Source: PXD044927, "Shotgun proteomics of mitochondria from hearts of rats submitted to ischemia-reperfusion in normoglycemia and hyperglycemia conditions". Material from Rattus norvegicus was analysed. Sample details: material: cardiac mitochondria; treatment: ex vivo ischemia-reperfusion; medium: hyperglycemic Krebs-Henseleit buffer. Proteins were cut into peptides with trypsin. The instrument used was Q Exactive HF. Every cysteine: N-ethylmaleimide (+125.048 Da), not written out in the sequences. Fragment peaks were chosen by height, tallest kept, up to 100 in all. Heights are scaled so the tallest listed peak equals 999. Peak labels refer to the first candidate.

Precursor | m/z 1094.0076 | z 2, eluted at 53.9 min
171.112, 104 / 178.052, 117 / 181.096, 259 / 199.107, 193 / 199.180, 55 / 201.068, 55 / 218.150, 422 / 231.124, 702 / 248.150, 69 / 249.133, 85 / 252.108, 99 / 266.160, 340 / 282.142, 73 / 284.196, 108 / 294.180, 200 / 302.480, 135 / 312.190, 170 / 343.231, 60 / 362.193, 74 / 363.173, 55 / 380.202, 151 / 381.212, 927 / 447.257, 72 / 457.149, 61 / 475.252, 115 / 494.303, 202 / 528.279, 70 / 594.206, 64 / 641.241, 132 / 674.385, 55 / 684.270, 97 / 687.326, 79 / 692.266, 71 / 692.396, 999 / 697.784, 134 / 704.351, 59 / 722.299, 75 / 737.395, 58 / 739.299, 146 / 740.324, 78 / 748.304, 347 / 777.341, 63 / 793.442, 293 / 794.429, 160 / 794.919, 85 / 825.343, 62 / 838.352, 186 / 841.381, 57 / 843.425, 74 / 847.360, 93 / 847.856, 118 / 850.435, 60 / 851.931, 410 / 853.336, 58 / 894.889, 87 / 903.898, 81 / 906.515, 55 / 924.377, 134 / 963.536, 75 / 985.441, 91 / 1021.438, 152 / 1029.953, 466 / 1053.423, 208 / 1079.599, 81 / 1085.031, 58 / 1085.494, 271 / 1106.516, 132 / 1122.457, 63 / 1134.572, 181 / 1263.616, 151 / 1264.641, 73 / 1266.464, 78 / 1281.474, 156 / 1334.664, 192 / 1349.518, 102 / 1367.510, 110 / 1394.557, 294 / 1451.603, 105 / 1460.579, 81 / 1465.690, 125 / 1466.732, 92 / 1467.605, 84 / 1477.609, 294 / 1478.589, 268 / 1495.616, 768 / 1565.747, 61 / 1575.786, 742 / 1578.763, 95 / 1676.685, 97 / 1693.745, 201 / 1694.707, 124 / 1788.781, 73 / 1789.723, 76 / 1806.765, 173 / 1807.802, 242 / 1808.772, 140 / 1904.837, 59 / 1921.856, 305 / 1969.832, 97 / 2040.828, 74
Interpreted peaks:
692.40  y6
381.21  y3
1495.62  b11
1029.95  y16^2
218.15  y2
748.30  b11^2
266.16  b2
1921.86  y15
1394.56  b10
1477.61  b11-H2O
793.44  y7
1085.49  precursor-NH3^2
1478.59  b11-NH3
181.10  int(TP-H2O)
1807.80  y14
1053.42  b8
494.30  y4
294.18  int(LTP-H2O)
199.11  int(TP)
1334.66  y11
838.35  b13-H2O^2
1134.57  y9
1806.77  b14
312.19  int(LTP)
1281.47  b9
1021.44  y16-NH3^2
1263.62  y10
380.20  b3
739.30  b11-H2O^2
697.78  b10^2
924.38  b7
641.24  b9^2
1465.69  y12
847.86  b13^2 isotope
475.25  int(PTIY)
171.11  int(TP-CO)
252.11  int(HN)
1969.83  b15
1676.69  b13-NH3
847.36  b13^2
985.44  b15^2
894.89  b14-H2O^2
249.13  b2-NH3
1467.61  a11
903.90  b14^2
722.30  b5
362.19  b3-H2O
1788.78  b14-H2O
248.15  b2-H2O
594.21  int(HNNC)
825.34  a6
457.15  int(NNC)
1904.84  y15-NH3
853.34  b6
363.17  b3-NH3
674.39  y6-H2O
906.52  y8
Best candidate: KHNNCMAECLTPTIYAK 0.99
Mods: only the fixed ones; Formula: C94H147N25O29S3; Calculated monoisotopic mass: 2185.9959 Da; Intensity explained: 68%; Bond coverage: 13 of 16; Order taken from the database: N4-C5, P12-T13, A16-K17